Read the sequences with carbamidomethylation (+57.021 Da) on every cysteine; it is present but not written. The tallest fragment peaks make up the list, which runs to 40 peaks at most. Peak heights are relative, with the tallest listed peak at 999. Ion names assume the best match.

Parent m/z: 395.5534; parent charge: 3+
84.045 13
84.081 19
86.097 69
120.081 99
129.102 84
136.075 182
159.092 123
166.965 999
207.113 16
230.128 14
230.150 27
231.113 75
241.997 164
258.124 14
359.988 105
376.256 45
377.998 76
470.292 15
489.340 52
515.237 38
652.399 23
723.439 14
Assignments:
m/z 376.256: y3 +TKK
m/z 489.340: y4 +L
m/z 652.399: y5 +Y
m/z 723.439: y6 +A
m/z 129.102: y1-H2O
m/z 258.124: b2-H2O
m/z 515.237: b4-H2O
m/z 84.045: Q-NH3 immonium
m/z 84.081: K-NH3 immonium
m/z 86.097: L/I immonium
m/z 120.081: F immonium
m/z 136.075: Y immonium
m/z 159.092: W immonium
Assignment: QFWAYLTKK (confidence 99%)
Bond coverage: 4 of 8; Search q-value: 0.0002; From protein: Probable malate:quinone oxidoreductase 1 (mqo1, Q88PU7); Location: 92-100; Stretches of unproven order: Q1-W3, T7-K9

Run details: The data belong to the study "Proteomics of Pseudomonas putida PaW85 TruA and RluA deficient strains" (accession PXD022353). Organism of origin: Pseudomonas putida KT2440. Proteins were subjected to digestion with trypsin. Spectra from LTQ Orbitrap XL.